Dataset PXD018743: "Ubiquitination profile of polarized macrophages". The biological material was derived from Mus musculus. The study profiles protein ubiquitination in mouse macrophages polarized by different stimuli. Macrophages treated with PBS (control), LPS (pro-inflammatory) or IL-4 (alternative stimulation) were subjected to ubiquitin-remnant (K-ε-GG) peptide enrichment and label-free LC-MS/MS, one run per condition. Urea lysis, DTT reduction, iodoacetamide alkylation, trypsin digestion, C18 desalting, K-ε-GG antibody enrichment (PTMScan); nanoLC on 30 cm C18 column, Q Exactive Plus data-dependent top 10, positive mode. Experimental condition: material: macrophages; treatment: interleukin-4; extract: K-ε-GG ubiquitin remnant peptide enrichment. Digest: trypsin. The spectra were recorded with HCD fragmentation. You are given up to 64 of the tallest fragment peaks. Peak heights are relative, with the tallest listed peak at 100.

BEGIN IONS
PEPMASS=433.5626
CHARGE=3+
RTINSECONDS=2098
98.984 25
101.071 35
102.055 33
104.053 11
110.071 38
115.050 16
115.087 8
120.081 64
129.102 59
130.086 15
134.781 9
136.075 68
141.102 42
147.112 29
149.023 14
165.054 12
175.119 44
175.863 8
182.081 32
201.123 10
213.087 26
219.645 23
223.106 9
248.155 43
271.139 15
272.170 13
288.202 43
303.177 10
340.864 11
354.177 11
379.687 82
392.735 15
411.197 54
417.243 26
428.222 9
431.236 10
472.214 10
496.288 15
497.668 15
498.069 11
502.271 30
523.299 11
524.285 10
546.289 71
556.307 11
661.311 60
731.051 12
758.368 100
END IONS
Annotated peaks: 758.368 -> y6; 379.687 -> y6++; 546.289 -> y4; 661.311 -> y5; 411.197 -> b3-NH3; 175.119 -> y1; 288.202 -> y2; 101.071 -> a1; 102.055 -> E immonium; 417.243 -> y3; 213.087 -> int(PD); 523.299 -> b4-H2O; 524.285 -> b4-NH3; 428.222 -> b3
Suggested sequence: QGK(+114.04)IPDEELR (prob. 0.99)
Theoretical neutral mass: 1297.6626 Da
Share of listed intensity explained: 45%
Neutral mass: 1297.666 Da
Residues the ladder does not order: Q1-K3